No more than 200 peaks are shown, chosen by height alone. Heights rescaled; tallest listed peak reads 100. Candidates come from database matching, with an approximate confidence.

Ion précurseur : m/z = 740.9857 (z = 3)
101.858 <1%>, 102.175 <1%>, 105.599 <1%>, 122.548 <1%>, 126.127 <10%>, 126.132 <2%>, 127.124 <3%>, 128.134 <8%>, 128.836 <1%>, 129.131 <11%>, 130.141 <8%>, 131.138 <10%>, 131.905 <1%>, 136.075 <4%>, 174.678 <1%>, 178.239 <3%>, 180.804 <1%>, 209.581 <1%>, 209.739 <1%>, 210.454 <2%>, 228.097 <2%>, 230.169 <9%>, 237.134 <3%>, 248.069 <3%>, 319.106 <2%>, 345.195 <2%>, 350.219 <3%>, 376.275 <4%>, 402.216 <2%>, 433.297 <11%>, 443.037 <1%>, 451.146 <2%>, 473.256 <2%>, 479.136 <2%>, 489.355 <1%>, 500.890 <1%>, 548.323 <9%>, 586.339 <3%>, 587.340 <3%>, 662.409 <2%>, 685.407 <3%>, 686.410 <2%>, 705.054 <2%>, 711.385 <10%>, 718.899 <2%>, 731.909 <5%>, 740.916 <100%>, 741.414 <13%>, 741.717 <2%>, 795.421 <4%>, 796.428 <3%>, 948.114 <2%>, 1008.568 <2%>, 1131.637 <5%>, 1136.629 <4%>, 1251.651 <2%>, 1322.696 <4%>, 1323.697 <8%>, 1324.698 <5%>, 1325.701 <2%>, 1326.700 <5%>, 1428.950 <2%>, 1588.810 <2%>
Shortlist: {"SC[Carbamidomethyl]AC[Carbamidomethyl]PSPSDSSC[Carbamidomethyl]TLYDGK[TMT6plex]": 0.90}
Modifications: carbamidomethylation on C2, carbamidomethylation on C4, carbamidomethylation on C12 and a TMT 6/10/11-plex tag on K18; Molecular formula: C86[13C]4H142N23[15N]O35S3; Theoretical neutral mass: 2219.9336 Da; Error: +0.7 ppm; Intensity explained: 32%; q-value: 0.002; Species: Felis catus; Stretches of unproven order: S1-C2, P5-L14
Ions assigned: [(433.297, "y2"), (129.131, "reporter ion"), (131.138, "reporter ion"), (126.127, "reporter ion"), (711.385, "y4"), (548.323, "y3"), (230.169, "tag ion"), (128.134, "reporter ion"), (130.141, "reporter ion"), (376.275, "y1"), (136.075, "imm. Y"), (248.069, "b2"), (127.124, "reporter ion"), (479.136, "b4"), (126.132, "reporter ion"), (319.106, "b3")]

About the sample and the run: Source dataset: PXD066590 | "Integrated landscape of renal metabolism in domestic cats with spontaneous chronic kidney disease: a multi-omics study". The sample was obtained from Felis catus. The sample: material: kidney cortex. Enzyme used for proteolysis: trypsin. Instrument for these spectra: Orbitrap Fusion Lumos.